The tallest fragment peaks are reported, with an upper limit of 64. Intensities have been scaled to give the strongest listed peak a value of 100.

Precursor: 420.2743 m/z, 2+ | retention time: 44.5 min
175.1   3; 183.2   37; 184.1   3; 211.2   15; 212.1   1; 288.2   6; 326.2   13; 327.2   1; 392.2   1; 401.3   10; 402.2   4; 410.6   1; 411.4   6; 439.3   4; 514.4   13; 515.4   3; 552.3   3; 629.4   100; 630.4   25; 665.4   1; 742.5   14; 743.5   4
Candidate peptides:
* PIDLLLR, 99%
Chemical formula: C39H70N10O10
Explained intensity: 95%
Backbone bonds with an ion: 6 of 6
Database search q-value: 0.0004
Precursor neutral mass: 838.534 Da
Order not shown by the fragments: none
Peak identities: 175.1 is y1, 183.2 is a2, 211.2 is b2, 288.2 is y2, 326.2 is b3, 401.3 is y3, 402.2 is y3 13C, 439.3 is b4, 514.4 is y4, 515.4 is y4 13C, 552.3 is b5, 629.4 is y5, 630.4 is y5 13C, 665.4 is b6, 742.5 is y6, 743.5 is y6 13C

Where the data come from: Synthetic tryptic peptides representing human proteins were made in pools of about 1,000 peptides and measured by LC-MS/MS. Runs differ by peptide pool and by fragmentation method (HCD, CID, ETD, EThCD), to build a spectral library for deep-learning spectrum prediction. Sample details: run type: standard; material: synthetic tryptic peptide pool. Mass spectrometer: Orbitrap Fusion ETD. Fragmentation method: CID. Fragment m/z values are accurate only to about 0.5. Origin: chemical peptide synthesis.